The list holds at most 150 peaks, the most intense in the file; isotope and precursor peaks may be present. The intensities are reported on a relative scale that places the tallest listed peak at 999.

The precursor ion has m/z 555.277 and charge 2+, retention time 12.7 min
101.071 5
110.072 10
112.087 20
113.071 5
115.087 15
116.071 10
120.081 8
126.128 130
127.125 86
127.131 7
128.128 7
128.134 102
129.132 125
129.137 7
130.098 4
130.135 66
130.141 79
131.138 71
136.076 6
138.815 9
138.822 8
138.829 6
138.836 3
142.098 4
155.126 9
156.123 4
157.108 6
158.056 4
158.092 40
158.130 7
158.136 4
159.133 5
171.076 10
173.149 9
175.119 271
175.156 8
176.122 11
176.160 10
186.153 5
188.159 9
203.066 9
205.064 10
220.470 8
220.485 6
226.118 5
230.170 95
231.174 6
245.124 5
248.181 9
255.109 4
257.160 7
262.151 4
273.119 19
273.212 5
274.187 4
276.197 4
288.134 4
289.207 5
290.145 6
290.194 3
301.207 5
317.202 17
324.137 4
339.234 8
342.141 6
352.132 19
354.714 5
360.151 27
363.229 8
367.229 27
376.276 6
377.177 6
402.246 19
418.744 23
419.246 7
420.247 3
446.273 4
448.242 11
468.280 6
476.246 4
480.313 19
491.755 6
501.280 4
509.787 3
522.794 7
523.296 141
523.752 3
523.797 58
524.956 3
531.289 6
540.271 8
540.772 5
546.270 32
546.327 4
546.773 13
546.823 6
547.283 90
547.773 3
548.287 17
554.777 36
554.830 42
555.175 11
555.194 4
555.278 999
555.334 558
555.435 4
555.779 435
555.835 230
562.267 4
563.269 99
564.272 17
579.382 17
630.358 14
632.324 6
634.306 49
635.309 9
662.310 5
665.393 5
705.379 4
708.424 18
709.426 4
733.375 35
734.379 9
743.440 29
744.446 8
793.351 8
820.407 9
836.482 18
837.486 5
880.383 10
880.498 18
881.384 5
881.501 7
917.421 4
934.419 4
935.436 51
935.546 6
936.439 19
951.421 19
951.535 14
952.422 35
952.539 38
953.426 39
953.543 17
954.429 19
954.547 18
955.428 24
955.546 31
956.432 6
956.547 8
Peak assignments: y1 +R 175.119, y2 +D 290.145, y3 +S 377.177, y4 +V 476.246, y5 +A 547.283, y6 +D 662.310, y7 +M 793.351, b1 +[TMT6plex]-S 317.202, b2 +M 448.242, b3 +D 563.269, b4 +A 634.306, b5 +V 733.375, b6 +S 820.407, b7 +D 935.436, y1-H2O 157.108, y1-NH3 158.092, y2-NH3 273.119, y3-NH3 360.151, b7-H2O 917.421, a1 289.207, a5 705.379, precursor-H2O(2+) 546.270, precursor(2+) 555.278, int(SD) 203.066, Imm-R-NH3 112.087, cleaved tag 230.170, tag reporter 126.128, tag reporter 127.125, tag reporter 127.131, tag reporter 128.128, tag reporter 128.134, tag reporter 129.132, tag reporter 129.137, tag reporter 130.135, tag reporter 130.141, tag reporter 131.138, y1 M+1 176.122, cleaved tag M+1 231.174, precursor-H2O(2+) M+1 546.773, y5 M+1 548.287, precursor(2+) M+1 555.779, b3 M+1 564.272, b4 M+1 635.309, b5 M+1 734.379, b7 M+1 936.439
Hits:
* [TMT6plex]-SMDAVSDR	99%
Modifications: a TMT 6/10/11-plex tag on the N-terminus | Elemental formula: C41[13C]4H77N12[15N]O17S | Intensity explained: 61% | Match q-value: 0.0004 | Observed mass: 1108.539 Da | Order not fixed by the main ion series: none

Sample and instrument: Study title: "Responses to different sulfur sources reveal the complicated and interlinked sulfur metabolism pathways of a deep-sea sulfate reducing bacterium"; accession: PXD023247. Biological source: Oceanidesulfovibrio marinus. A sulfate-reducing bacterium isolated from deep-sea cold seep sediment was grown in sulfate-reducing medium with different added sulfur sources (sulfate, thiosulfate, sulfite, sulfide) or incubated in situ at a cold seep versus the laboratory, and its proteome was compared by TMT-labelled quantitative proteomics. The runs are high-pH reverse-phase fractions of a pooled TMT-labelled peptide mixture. Recorded for this sample: run type: fraction series; strain: CS1; material: cells. Digested with trypsin. Peptides were fragmented with HCD and the spectra were recorded on Q Exactive Plus.